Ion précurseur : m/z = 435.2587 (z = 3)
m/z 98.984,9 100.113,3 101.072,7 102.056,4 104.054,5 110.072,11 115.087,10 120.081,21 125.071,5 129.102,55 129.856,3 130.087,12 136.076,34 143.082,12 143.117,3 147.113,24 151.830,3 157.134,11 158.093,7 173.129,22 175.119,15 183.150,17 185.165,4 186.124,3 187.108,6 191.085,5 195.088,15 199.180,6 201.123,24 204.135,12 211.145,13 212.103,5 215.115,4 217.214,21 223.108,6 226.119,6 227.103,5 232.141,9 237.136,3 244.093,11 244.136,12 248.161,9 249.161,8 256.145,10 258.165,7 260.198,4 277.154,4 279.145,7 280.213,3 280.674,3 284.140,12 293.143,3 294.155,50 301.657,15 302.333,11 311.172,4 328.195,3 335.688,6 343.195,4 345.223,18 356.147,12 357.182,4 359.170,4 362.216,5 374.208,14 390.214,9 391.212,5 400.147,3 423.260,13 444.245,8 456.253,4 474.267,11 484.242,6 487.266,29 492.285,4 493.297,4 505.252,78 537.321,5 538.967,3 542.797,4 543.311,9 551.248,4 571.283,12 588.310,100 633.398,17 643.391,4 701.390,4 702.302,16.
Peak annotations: {"101.072": "Q immonium", "129.102": "y1-H2O", "130.087": "y1-NH3", "136.076": "Y immonium", "147.113": "y1", "173.129": "a2", "201.123": "b2", "260.198": "y2", "423.260": "y3", "444.245": "b4", "543.311": "b5", "633.398": "y5"}
Proposed sequence: SLKDVQPIYLK
Confidence: 0.99
Modifications: none
Molecular formula: C61H102N14O17
Theoretical neutral mass: 1302.7547 Da
Precursor error: -0.4 ppm
Cleavages seen: 7 of 10
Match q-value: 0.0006
Taxon: Giardia duodenalis
Observed mass: 1302.754 Da
Residues whose order the peaks leave open: S1-L2, K3-D4, P7-I8

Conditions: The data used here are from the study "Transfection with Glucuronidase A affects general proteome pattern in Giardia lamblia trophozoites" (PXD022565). Sampled organism(s): Giardia duodenalis assemblage B. The study tests how stable transfection with a plasmid expressing a foreign gene (E. coli glucuronidase A, GusA, with a puromycin resistance marker) changes the whole proteome of Giardia lamblia WBC6 trophozoites. Untransfected and GusA-transfected trophozoites were compared by label-free shotgun proteomics with three biological replicates each and three repeat injections. Recorded for this sample: strain: WBC6; material: trophozoites; genotype: wild type (untransfected); medium: modified TYI-S-33. The digestion used trypsin. MS/MS on Q Exactive HF, fragmentation by HCD.